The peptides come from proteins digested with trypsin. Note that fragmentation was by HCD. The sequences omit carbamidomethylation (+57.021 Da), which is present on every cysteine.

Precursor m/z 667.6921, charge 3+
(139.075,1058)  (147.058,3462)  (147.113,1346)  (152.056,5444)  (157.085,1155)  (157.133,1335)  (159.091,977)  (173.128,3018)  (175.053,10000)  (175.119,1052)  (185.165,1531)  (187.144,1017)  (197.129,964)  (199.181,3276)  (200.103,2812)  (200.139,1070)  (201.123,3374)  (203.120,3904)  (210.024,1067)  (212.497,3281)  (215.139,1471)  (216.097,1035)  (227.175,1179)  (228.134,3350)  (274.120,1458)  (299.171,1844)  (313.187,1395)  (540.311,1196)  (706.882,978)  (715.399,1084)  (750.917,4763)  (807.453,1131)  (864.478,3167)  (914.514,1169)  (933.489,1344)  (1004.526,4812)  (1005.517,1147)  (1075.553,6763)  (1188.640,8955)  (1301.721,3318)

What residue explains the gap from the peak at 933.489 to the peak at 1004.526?
The residue matching the gap of 71.037 is alanine (A), residue mass 71.037.

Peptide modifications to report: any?
Yes. Modification(s): carbamylation on the N-terminus.

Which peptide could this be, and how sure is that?
(+43.01)-MVGGIAQIIAAQEEMLRK (confidence 0.99)

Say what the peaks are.
147.113 -> y1 | 933.489 -> y7 | 1004.526 -> y8 | 1075.553 -> y9 | 1188.640 -> y10 | 1301.721 -> y11 | 715.399 -> y12++ | 750.917 -> y13++ | 807.453 -> y14++ | 864.478 -> y16++ | 175.053 -> b1 | 274.120 -> b2 | 200.139 -> y3-NH3++ | 706.882 -> y12-NH3++ | 147.058 -> a1 | 199.181 -> int. II-CO | 200.103 -> int. AQ | 227.175 -> int. II | 228.134 -> int. GGI | 299.171 -> int. GGIA | 313.187 -> int. IAQ

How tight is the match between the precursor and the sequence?
By calculation the m/z is 667.6922, which means an error of -0.1 ppm.

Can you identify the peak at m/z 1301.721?
For m/z 1301.721, the assignment is y11: the last 11 residues (IIAAQEEMLRK), charge 1+.

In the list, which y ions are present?
y1, y7, y8, y9, y10, y11, y12, y13, y14 and y16.

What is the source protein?
Talin-1 (TLN1, Q9Y490), residues 2494 to 2511.